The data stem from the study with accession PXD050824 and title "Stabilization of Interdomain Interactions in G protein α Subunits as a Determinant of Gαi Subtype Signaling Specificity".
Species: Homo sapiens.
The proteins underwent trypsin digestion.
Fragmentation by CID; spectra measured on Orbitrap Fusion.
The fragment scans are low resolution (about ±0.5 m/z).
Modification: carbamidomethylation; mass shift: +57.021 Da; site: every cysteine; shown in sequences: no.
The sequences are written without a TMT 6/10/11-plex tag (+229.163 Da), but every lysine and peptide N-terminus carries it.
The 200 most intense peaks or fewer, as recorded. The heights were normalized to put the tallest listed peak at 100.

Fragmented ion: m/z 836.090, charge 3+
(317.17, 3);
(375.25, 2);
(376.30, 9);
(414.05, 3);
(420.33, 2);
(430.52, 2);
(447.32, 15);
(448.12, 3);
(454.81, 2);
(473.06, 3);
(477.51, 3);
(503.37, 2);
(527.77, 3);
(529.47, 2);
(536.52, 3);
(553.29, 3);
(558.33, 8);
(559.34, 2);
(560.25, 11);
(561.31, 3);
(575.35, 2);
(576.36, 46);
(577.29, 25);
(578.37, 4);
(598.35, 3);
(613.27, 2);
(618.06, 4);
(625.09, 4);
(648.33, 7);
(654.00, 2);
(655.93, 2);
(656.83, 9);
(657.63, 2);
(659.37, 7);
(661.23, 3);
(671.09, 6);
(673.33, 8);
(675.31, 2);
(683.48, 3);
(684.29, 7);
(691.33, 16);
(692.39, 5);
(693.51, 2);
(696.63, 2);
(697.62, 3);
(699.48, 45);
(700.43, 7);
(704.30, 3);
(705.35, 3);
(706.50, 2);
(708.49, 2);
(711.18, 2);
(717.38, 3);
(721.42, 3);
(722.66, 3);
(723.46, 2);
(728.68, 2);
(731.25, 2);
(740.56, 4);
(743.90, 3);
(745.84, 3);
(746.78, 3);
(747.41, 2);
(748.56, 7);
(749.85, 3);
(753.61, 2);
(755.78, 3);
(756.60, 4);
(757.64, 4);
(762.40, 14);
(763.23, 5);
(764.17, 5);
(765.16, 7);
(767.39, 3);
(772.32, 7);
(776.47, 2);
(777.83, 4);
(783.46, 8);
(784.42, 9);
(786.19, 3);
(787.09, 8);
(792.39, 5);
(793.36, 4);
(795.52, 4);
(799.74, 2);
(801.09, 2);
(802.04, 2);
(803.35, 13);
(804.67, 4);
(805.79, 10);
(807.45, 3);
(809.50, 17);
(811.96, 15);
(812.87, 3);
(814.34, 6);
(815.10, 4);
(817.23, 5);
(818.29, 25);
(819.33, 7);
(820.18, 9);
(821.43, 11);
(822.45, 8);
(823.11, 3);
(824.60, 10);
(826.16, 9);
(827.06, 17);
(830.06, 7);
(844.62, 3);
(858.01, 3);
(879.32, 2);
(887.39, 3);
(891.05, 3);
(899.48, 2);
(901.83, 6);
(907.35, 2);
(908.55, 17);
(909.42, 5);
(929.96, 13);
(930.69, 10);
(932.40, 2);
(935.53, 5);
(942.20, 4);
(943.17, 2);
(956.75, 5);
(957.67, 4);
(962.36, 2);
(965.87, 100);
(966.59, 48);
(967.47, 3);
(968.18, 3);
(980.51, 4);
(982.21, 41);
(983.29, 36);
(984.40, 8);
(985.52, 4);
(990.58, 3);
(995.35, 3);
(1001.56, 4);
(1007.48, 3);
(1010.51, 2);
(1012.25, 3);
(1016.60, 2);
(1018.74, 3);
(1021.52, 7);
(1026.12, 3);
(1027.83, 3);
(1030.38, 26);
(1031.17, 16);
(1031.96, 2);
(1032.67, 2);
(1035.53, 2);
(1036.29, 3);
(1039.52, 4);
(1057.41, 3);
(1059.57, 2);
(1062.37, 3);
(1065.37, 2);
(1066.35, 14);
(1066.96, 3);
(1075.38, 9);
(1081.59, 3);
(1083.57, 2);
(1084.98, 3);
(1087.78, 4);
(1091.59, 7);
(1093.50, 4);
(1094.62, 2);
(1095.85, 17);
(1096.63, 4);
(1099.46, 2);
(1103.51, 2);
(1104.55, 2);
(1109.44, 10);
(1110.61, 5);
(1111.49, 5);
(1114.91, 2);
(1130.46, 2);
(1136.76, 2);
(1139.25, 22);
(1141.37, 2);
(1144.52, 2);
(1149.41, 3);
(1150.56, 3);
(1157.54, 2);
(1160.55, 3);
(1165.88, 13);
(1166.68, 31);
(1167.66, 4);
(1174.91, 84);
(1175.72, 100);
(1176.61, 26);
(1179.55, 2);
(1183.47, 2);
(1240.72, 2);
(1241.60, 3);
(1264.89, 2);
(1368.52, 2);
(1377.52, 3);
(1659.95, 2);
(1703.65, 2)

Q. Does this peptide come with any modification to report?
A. None to report.

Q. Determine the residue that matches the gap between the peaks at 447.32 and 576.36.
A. Subtraction gives 129.04, which matches the residue mass of glutamate (E) (129.04).

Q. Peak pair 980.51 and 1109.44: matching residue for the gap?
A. That is a gap of 128.93, so it matches glutamate (E) (residue mass 129.04).

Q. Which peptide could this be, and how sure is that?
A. SMEAGSSTEGKYEDEAK (0.99)

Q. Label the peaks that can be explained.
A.
317.17: b(1)
376.30: y(1)
447.32: y(2)
448.12: y(2)+i
558.33: y(3)-H2O
560.25: b(3)-NH3
561.31: b(3)-NH3+i
576.36: y(3)
648.33: b(4)
673.33: y(4)-H2O
691.33: y(4)
692.39: y(4)+i
699.48: y(8)^2
762.40: b(11)^2
792.39: b(6)
803.35: y(5)-NH3
879.32: b(7)
908.55: b(13)^2
929.96: y(13)^2
965.87: b(14)^2 or y(14)^2
980.51: b(8)
1030.38: b(15)^2 or y(15)^2
1066.35: b(16)^2
1095.85: y(16)^2
1109.44: b(9)
1110.61: b(9)+i
1166.68: b(10)
1167.66: b(10)+i

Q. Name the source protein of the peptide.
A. Solute carrier family 23 member 2 (SLC23A2, Q9UGH3), residues 12 to 28.